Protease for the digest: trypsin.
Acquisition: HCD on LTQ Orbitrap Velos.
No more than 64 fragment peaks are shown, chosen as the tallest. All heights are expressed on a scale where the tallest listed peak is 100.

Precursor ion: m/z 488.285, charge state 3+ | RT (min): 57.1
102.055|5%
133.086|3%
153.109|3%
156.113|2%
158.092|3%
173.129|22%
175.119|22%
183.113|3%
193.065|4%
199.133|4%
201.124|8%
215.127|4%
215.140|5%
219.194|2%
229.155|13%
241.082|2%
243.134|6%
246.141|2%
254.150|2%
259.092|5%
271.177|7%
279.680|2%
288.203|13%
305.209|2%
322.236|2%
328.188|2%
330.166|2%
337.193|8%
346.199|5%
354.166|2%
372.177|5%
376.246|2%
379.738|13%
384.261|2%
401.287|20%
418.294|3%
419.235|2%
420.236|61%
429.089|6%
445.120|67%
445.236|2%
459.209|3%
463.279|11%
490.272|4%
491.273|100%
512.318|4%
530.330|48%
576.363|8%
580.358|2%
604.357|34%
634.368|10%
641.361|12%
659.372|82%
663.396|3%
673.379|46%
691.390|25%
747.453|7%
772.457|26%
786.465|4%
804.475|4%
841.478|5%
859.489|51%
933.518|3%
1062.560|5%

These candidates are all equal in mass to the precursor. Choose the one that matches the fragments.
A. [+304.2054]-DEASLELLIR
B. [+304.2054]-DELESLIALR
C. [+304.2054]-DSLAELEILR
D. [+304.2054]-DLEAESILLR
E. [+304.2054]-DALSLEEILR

Candidate E. Matched b and y ions per candidate: 5 for A, 3 for B, 9 for C, 5 for D and 14 for E.

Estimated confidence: 99%
What each peak is: 175.119 [y1 +R], 288.203 [y2 +L], 401.287 [y3 +I], 530.330 [y4 +E], 659.372 [y5 +E], 772.457 [y6 +L], 859.489 [y7 +S], 420.236 [b1 +[+304.2054]-D], 491.273 [b2 +A], 604.357 [b3 +L], 691.390 [b4 +S], 804.475 [b5 +L], 933.518 [b6 +E], 1062.560 [b7 +E], 158.092 [y1-NH3], 271.177 [y2-NH3], 384.261 [y3-NH3], 512.318 [y4-H2O], 641.361 [y5-H2O], 841.478 [y7-H2O], 673.379 [b4-H2O], 786.465 [b5-H2O], 463.279 [a2], 576.363 [a3], 663.396 [a4], 173.129 [int. LS-CO], 183.113 [int. LS-H2O], 201.124 [int. LS], 215.140 [int. LE-CO], 241.082 [int. EE-H2O], 243.134 [int. LE], 259.092 [int. EE], 330.166 [int. SLE], 354.166 [int. LEE-H2O], 372.177 [int. LEE], 459.209 [int. SLEE], 102.055 [imm. E], 305.209 [intact tag]